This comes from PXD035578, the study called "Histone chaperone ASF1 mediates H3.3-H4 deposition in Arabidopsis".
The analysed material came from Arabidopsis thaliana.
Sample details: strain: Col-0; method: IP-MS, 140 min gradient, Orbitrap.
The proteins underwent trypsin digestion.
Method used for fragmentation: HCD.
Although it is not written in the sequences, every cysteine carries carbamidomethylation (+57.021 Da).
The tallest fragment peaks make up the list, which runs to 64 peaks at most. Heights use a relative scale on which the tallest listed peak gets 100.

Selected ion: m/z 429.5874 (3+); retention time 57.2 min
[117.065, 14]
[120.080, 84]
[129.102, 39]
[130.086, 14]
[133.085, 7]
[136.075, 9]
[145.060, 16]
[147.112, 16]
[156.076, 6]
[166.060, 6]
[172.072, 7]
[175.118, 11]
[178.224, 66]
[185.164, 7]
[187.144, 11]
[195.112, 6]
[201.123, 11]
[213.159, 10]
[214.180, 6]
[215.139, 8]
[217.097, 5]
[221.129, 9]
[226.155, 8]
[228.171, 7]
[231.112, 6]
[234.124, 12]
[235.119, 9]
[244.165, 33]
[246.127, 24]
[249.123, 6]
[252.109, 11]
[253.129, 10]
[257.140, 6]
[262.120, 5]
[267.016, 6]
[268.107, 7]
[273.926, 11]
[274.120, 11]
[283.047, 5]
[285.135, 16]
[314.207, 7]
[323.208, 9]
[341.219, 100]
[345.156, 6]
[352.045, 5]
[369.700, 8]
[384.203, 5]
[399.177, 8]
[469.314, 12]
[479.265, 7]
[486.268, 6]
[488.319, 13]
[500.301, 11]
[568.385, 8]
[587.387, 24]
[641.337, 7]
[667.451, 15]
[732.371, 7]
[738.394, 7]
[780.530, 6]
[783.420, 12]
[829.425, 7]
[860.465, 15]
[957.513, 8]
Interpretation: SGNFTLVVKPPK
Match probability: 99%
Bonds covered: 8 of 11; Precursor neutral mass: 1285.740 Da
Annotated peaks: 117.065 = a2 | 120.080 = immonium F | 129.102 = y1-H2O | 130.086 = y1-NH3 | 145.060 = b2 | 147.112 = y1 | 226.155 = y2-H2O | 231.112 = a3 | 244.165 = y2 | 314.207 = int(TLV) | 323.208 = y3-H2O | 341.219 = y3 | 469.314 = y4 | 568.385 = y5 | 667.451 = y6 | 780.530 = y7